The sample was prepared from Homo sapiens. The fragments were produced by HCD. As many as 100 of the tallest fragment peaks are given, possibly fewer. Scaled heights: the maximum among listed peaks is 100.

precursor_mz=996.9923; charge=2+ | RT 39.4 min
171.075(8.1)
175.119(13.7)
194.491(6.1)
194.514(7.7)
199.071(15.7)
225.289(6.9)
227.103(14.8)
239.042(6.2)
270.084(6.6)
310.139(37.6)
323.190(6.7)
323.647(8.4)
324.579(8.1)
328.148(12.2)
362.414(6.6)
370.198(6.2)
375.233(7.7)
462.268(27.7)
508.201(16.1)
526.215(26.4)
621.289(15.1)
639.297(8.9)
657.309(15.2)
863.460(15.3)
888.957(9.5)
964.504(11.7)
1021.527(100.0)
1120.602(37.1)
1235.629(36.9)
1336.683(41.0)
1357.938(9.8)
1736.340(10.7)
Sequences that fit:
#1 [Acetyl]-SSPETLTDVGTSSQVSSLR 99%
Mass error: +2.7 ppm; Intensity explained: 77%; Taxon: Homo sapiens; Stretches of unproven order: S1-S2, P3-L6, S12-V15, S17-L18
Peak identities: {"y10": 1021.53, "y13": 1336.68, "PET-H2O internal": 310.14, "y11": 1120.60, "y12": 1235.63, "y4": 462.27, "b5-H2O": 526.22, "b2-H2O": 199.07, "y8": 863.46, "b6": 657.31, "PE internal": 227.10, "y1": 175.12, "PET internal": 328.15, "y9": 964.50, "y17²⁺": 888.96, "b6-H2O": 639.30, "y3": 375.23}